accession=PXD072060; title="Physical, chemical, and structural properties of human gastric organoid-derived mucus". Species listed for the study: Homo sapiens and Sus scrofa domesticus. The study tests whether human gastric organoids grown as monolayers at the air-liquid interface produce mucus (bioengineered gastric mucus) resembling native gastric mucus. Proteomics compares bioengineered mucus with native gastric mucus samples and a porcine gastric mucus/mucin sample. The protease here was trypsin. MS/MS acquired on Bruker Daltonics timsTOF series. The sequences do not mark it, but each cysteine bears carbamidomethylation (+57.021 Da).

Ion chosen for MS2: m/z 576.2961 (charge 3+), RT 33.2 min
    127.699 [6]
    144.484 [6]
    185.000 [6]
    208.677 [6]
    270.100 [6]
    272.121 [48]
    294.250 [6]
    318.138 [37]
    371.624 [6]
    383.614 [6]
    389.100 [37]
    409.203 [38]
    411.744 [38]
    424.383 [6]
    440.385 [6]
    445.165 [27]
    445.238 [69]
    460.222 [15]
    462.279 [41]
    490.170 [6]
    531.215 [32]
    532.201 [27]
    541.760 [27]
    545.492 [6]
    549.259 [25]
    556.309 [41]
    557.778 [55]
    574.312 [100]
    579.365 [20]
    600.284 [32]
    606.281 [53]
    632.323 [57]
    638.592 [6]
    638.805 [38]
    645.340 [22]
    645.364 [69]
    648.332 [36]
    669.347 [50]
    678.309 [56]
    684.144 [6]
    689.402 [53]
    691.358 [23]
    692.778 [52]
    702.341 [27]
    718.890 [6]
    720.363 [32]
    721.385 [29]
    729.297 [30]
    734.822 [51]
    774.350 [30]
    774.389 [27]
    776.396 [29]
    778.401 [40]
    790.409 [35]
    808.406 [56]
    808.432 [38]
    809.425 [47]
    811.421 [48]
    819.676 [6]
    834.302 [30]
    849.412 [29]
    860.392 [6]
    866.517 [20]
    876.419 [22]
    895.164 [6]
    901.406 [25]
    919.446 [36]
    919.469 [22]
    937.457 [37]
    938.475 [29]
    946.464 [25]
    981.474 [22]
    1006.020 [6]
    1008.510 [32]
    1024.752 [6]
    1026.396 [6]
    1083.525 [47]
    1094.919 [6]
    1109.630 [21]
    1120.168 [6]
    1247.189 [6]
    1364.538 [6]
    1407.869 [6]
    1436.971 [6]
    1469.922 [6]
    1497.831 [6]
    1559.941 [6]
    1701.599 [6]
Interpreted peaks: 574.31 = y5; 645.36 = y6; 808.43 = y7; 937.46 = y8; 1008.51 = y9; 648.33 = b5; 790.41 = b7; 919.45 = b8; 460.22 = b8++; 541.76 = b9++; 556.31 = y5-H2O; 734.82 = y13-NH3++; 702.34 = b6-NH3; 272.12 = int AAE
Sequence: LKENYAAEYANALEK
Chance of being right: 90%
Close rivals: none in contention
Mods: none
Formula: C77H119N19O26
Calculated monoisotopic mass: 1725.8574 Da
Share of listed intensity explained: 26%
Cleavages seen: 6 of 14
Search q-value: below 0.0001
Observed mass: 1725.866 Da
Order not shown by the fragments: L1-Y5, N11-K15